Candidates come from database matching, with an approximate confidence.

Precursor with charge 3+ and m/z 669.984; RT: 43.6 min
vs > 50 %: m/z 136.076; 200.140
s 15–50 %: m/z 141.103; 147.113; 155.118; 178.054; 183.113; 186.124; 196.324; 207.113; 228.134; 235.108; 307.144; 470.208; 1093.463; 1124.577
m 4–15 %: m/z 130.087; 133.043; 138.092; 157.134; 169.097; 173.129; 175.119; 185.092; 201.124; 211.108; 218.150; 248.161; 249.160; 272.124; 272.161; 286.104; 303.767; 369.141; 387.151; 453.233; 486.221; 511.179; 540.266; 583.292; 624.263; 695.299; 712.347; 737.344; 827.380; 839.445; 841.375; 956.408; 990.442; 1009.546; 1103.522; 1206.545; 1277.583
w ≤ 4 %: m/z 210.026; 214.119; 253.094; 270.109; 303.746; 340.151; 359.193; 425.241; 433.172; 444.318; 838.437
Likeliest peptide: NLDSTTVAIHDEEIYC(+57.02)K
Posterior probability: 0.99
Mods: carbamidomethylation on C16
Formula: C85H134N22O32S
Share of listed intensity explained: 49%
Backbone bonds with an ion: 10 of 16
Explained peaks: 147.113 = y1, 307.144 = y2, 470.208 = y3, 583.292 = y4, 841.375 = y6, 956.408 = y7, 1093.463 = y8, 1206.545 = y9, 1277.583 = y10, 228.134 = b2, 130.087 = y1-NH3, 211.108 = b2-NH3, 200.140 = a2, 173.129 = int(TV-CO), 183.113 = int(TV-H2O), 201.124 = int(TV), 253.094 = int(HD), 272.161 = int(TVA), 511.179 = int(HDEE), 133.043 = imm(C(cam)), 136.076 = imm(Y)
Another precursor seems to contribute: YALYDATYETK/2 at m/z 669.32, with 235.108 = b2, 248.161 = y2, 540.266 = y4, 712.347 = y6, 827.380 = y7, 990.442 = y8, 1103.522 = y9

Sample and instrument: Species sampled: Equus caballus. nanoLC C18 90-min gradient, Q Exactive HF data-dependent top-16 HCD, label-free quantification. Sample details: material: dental pulp of cheek tooth; extract: guanidine hydrochloride extract. The digest was prepared with trypsin. The spectra were recorded on Q Exactive HF.